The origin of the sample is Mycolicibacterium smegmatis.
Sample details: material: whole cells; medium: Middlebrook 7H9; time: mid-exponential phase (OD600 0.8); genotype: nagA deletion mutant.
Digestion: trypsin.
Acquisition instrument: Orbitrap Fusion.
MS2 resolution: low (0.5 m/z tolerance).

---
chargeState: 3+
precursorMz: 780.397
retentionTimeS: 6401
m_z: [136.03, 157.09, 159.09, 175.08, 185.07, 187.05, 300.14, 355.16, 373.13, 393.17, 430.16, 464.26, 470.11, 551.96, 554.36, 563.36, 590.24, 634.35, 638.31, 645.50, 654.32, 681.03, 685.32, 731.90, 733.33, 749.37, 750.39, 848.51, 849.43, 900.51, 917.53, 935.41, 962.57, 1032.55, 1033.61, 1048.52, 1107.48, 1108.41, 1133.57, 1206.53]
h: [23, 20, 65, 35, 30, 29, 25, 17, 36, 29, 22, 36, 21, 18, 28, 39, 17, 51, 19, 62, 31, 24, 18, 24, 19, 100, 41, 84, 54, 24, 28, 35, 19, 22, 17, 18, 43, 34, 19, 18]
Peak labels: [(175.08, "y1 +R"), (393.17, "y3 +AF"), (464.26, "y4 +A"), (563.36, "y5 +V"), (634.35, "y6 +A"), (749.37, "y7 +D"), (848.51, "y8 +V"), (1032.55, "y10 +AL"), (1133.57, "y11 +T"), (187.05, "b2 +DA"), (373.13, "b3 +W"), (638.31, "b6 +AGH"), (935.41, "b9 +PVT"), (1107.48, "b11 +GD"), (554.36, "b11(2+)"), (1206.53, "b12 +V"), (654.32, "b13(2+) +T"), (157.09, "y1-H2O"), (355.16, "b3-H2O"), (645.50, "b13-H2O(2+)"), (681.03, "b14-H2O(2+)"), (159.09, "imm W"), (750.39, "y7 isotope"), (849.43, "y8 isotope"), (1033.61, "y10 isotope"), (1108.41, "b11 isotope")]
What it could be:
* DAWAGHPVTGDVTALVDAVAAFR | 99%
Mods: none
Calculated mass: 2338.1706 Da
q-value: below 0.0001
From protein: Adenosylcobinamide kinase (cobU, I7FGU2)
Order taken from the database: D1-A2, A4-H6, P7-T9, G10-D11, A14-L15, A21-F22